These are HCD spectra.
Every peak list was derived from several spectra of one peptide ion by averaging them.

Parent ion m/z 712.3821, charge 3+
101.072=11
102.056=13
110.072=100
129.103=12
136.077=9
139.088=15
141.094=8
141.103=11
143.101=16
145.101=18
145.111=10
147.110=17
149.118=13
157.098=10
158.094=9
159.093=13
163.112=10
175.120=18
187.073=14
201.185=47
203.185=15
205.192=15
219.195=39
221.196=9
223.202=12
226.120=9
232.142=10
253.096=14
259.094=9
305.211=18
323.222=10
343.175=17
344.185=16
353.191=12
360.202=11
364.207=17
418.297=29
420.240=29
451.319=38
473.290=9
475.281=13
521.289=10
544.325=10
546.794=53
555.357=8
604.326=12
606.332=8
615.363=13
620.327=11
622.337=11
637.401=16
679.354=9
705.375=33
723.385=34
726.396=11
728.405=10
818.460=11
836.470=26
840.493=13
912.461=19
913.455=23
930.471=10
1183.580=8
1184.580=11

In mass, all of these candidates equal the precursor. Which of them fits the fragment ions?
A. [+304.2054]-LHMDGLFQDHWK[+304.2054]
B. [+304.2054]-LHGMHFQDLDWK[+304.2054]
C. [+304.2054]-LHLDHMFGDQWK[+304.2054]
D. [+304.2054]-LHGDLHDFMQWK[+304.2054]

Option D, [+304.2054]-LHGDLHDFMQWK[+304.2054].

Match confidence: 99%
Labelled peaks: 451.319 -> y1 +K[+304.2054], 637.401 -> y2 +W, 418.297 -> b1 +[+304.2054]-L, 555.357 -> b2 +H, 364.207 -> b4 2+ +GD, 840.493 -> b5 +L, 546.794 -> b7 2+ +HD, 620.327 -> b8 2+ +F, 101.072 -> imm Q, 110.072 -> imm H, 159.093 -> imm W, 305.211 -> cleaved tag